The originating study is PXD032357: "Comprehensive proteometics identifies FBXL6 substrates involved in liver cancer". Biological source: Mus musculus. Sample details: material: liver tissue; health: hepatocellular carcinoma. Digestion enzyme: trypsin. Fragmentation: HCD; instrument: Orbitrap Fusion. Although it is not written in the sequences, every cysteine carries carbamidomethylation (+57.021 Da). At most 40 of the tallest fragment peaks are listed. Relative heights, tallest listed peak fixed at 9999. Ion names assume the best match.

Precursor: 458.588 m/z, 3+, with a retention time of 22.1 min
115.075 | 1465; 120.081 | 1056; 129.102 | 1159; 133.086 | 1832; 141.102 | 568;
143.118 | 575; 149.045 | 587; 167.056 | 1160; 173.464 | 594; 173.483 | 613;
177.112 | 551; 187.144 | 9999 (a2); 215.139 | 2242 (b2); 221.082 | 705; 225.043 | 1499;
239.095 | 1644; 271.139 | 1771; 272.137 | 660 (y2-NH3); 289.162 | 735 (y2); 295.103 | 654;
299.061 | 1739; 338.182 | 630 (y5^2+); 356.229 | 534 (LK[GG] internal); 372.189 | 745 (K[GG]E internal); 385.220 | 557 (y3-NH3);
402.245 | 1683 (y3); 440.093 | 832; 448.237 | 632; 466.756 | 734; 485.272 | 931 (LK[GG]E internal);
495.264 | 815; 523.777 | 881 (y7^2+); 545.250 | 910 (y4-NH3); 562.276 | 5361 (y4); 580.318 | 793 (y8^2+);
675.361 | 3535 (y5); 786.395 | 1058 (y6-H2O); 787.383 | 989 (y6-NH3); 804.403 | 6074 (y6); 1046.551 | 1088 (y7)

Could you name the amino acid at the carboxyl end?
N = asparagine.

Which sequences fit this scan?
TLLK[GG]EICLRN (0.99)

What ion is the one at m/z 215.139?
The ion at m/z 215.139 is b2, corresponding to the first 2 residues (TL), charge 1+.

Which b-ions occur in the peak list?
b2.

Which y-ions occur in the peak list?
y2, y3, y4, y5, y6, y7 and y8.